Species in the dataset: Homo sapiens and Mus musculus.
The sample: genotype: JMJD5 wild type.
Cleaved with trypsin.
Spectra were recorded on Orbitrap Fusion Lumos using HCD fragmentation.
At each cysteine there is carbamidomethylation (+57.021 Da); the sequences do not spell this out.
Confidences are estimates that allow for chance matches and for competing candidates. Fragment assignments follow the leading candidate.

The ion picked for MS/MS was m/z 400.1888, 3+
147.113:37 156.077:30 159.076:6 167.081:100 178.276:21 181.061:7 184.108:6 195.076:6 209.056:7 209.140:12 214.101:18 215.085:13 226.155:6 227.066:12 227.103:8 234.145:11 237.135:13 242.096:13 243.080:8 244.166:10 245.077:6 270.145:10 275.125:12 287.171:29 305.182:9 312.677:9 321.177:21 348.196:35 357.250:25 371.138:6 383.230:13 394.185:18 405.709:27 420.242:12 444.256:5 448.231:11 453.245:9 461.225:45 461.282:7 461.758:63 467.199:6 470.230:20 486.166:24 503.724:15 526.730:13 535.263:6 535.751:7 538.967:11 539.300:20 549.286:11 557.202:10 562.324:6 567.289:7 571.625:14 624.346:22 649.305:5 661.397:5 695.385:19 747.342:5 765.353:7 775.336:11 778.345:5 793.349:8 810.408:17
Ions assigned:
y1	147.113
b2-H2O	242.096
b2-NH3	243.080
y3-H2O	287.171
y3	305.182
y5++	312.677
y6++	348.196
b3-H2O	371.138
precursor-H2O+++	394.185
y7++	405.709
y4-NH3	444.256
y8-H2O++	461.225
y4	461.282
b8-H2O++	467.199
y8++	470.230
b4-H2O	486.166
b9++	526.730
y9++	535.751
b5-H2O	557.202
y5	624.346
y6	695.385
y7	810.408
Proposed peptide: QMEDAYRGTK, probability 0.99
Modified residues: none; Precursor mass error: -0.2 ppm; Backbone bonds with an ion: 8 of 9; Source protein: Uncharacterized protein NKAPD1 (NKAPD1, Q6ZUT1); Residues: 39-48; Observed mass: 1197.545 Da
Likely interfering peptide: SRGFSNEVSSK/3 at m/z 399.87, with y2 234.145, y3 321.177, y4 420.242, b4 448.231, b5 535.263, y5 549.286, b6 649.305, b7 778.345